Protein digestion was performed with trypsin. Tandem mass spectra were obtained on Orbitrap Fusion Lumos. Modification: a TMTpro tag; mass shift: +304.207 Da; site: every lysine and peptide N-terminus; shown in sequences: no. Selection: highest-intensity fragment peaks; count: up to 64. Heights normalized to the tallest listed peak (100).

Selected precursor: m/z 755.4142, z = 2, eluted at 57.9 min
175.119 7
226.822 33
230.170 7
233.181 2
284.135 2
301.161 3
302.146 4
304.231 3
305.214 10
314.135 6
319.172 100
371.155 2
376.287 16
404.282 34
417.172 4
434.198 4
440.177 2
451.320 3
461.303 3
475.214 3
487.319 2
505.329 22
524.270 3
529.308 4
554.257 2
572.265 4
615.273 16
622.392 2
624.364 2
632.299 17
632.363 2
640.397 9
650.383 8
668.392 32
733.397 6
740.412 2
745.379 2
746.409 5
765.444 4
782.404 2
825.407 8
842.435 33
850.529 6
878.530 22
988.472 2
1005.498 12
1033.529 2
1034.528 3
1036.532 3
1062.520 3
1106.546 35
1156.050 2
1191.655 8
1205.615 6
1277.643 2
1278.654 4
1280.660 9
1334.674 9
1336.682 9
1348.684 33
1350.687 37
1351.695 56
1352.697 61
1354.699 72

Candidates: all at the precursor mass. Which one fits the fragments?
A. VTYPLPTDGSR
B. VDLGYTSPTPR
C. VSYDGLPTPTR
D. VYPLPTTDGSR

Candidate A. Matched b and y ions stand at 14 for A, 3 for B, 3 for C and 6 for D.

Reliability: near certain
Peak identities: 175.12 = y1+, 301.16 = y3-H2O+, 302.15 = y3-NH3+, 305.21 = whole tag, 314.14 = internal PTD, 319.17 = y3+, 371.16 = internal PTDG, 376.29 = a1+, 404.28 = b1+, 417.17 = y4-NH3+, 434.20 = y4+, 487.32 = b2-H2O+, 505.33 = b2+, 524.27 = internal PLPTD, 615.27 = y6-NH3+, 632.30 = y6+, 640.40 = a3+, 650.38 = b3-H2O+, 668.39 = b3+, 745.38 = y7+, 746.41 = parent-H2O++, 765.44 = b4+, 825.41 = y8-NH3+, 842.44 = y8+, 850.53 = a5+, 878.53 = b5+, 988.47 = y9-NH3+, 1005.50 = y9+, 1106.55 = y10+, 1191.66 = b8+